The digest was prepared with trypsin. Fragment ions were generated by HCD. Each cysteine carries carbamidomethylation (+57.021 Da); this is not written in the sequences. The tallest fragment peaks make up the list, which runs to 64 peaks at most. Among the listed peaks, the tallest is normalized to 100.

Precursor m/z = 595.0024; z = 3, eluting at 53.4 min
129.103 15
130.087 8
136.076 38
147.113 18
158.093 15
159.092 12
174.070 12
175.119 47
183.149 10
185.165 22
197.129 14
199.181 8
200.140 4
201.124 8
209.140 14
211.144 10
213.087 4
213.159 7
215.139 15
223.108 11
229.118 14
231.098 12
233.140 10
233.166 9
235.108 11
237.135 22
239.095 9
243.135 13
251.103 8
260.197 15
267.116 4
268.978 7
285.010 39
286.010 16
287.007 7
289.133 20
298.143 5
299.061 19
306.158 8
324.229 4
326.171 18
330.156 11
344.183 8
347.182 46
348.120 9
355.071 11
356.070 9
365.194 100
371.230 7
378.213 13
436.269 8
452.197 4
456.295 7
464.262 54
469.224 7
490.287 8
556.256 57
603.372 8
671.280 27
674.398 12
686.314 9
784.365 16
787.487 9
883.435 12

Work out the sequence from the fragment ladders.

Since the precursor at m/z 595.0024 has charge 3+, its neutral mass is 1781.985 Da.

y ions in order from the C-terminus, measured from water plus a proton (19.018):
y1 175.119: +156.101 = R
y2 306.158: +131.039 = M
y3 469.224: +163.066 = Y
y4 556.256: +87.032 = S
y5 671.280: +115.024 = D
y6 784.365: +113.085 = L/I
y7 883.435: +99.070 = V
Subtracting the last y ion from MH+: 899.56 = an unresolved gap

b series read N-terminus first; origin at a proton (1.007):
b ion 365.194: +364.187 = an unresolved gap
b ion 464.262: +99.068 = V
b ion 674.398: +210.136 = a gap (could be L/I + P, in either order)
b ion 787.487: +113.089 = L/I

b 787.487 plus y 883.435 differs from the neutral mass plus two protons by 113.08 = L/I

Reading, N- to C-terminus: [364.187 Da]V[210.136 Da]LLVLDSYMR (unresolved stretches are given as masses). I and L are not distinguished.

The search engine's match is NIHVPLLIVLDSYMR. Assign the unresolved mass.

NIH accounts for the 364.187 gap (calc. 364.186).
PL accounts for the 210.136 gap (calc. 210.137).
The peptide's calculated mass is 1781.986 Da.

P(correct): 99%
Peak identities: 136.076 (imm Y), 158.093 (y1-NH3), 175.119 (y1), 183.149 (internal PL-CO), 185.165 (internal IV-CO), 197.129 (internal VP), 200.140 (a2), 201.124 (internal LD-CO), 209.140 (internal HV-CO), 211.144 (internal PL), 213.159 (internal IV), 223.108 (internal SY-CO), 229.118 (internal LD), 237.135 (internal HV), 251.103 (internal SY), 289.133 (y2-NH3), 306.158 (y2), 324.229 (internal PLL), 347.182 (b3-H2O), 365.194 (b3), 436.269 (a4), 452.197 (y3-NH3), 464.262 (b4), 469.224 (y3), 556.256 (y4), 671.280 (y5), 674.398 (b6), 784.365 (y6), 787.487 (b7), 883.435 (y7)